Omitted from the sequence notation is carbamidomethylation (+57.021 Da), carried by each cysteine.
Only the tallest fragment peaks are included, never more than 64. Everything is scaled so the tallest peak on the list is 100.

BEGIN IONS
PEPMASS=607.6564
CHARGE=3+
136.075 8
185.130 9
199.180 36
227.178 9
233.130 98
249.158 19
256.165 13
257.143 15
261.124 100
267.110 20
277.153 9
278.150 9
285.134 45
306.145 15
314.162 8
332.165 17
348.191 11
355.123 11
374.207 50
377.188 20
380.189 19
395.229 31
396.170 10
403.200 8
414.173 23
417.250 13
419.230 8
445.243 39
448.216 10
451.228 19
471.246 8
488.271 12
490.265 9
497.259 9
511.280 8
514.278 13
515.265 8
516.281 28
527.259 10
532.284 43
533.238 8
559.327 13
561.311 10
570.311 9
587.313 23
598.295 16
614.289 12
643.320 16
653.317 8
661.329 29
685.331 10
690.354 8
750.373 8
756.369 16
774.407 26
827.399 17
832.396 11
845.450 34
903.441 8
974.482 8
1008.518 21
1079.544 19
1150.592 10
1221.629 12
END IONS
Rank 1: LIPYLAAAYALEHFTK [99%]
Modifications: none; Elemental formula: C89H133N19O22; Theoretical neutral mass: 1819.9873 Da; Mass error: -21.9 ppm; Backbone bonds with an ion: 10 of 15; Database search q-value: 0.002; Precursor neutral mass: 1819.947 Da
Interpreted peaks: imm. Y (136.075); a2 (199.180); b2 (227.178); internal LAA (256.165); internal AAY (306.145); internal YLA (348.191); internal IPY (374.207); internal LEH (380.189); y3 (395.229); internal EHF (414.173); internal YLAA (419.230); internal PYLA (445.243); internal ALEH (451.228); y4-18 (514.278); y4-17 (515.265); internal PYLAA (516.281); internal LEHF (527.259); y4 (532.284); y5-18 (643.320); y5 (661.329); y6 (774.407); y7 (845.450); y8 (1008.518); y9 (1079.544); y10 (1150.592); y11 (1221.629)

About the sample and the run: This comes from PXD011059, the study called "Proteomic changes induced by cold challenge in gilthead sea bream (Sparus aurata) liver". The sample derives from Sparus aurata. Liver lysed in urea/thiourea/CHAPS buffer with TissueLyser; filter-aided sample preparation (reduction, alkylation, trypsin); nanoLC (NanoAcquity) coupled to Q-TOF Ultima MS/MS; Sequest-HT in Proteome Discoverer; label-free quantification. Recorded for this sample: material: liver (pool of three fish); time: t1 (end of 4-week cooling to 11 °C); medium: experimental feed formulation; setting: recirculating aquaculture system tanks; extract: urea/thiourea/CHAPS protein extract, filter-aided tryptic digest. Cleavage enzyme: trypsin. Measured on Q-Tof Ultima.